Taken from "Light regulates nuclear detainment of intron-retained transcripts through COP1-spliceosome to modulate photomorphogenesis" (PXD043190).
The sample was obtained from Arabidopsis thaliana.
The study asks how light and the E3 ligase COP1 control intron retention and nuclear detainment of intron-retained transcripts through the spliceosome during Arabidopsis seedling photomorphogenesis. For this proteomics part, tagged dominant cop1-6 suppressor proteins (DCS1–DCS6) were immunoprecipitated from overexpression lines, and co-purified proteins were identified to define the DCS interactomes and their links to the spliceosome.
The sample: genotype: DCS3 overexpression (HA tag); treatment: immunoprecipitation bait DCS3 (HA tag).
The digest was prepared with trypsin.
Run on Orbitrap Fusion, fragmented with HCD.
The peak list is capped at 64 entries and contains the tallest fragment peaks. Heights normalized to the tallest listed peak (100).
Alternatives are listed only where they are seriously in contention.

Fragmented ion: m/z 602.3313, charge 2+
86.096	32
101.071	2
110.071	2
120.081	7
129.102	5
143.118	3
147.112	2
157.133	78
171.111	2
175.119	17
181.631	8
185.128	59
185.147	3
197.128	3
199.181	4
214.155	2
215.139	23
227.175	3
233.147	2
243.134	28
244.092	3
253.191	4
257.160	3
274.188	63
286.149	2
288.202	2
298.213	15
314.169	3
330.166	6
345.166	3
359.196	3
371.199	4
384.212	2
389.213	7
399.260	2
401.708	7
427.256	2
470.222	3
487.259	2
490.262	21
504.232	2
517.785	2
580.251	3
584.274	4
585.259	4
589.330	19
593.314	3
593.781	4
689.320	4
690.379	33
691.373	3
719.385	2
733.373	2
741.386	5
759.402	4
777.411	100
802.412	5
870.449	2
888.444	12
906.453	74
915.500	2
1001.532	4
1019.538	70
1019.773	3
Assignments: 175.119 = y1, 274.188 = y2, 389.213 = y3, 490.262 = y4, 589.330 = y5, 690.379 = y6, 777.411 = y7, 906.453 = y8, 1019.538 = y9, 185.128 = b2, 298.213 = b3, 427.256 = b4, 257.160 = y2-NH3, 759.402 = y7-H2O, 888.444 = y8-H2O, 1001.532 = y9-H2O, 157.133 = a2, 399.260 = a4, 199.181 = internal IL-CO, 215.139 = internal LE-CO, 227.175 = internal IL, 243.134 = internal LE, 330.166 = internal LES, 86.096 = L/I immonium
Candidates, best first: {"AILESTVTDVR": 0.99}
Formula: C51H90N14O19
Precursor error: -2.2 ppm
Bond coverage: 9 of 10
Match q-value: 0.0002
Order taken from the database: A1-I2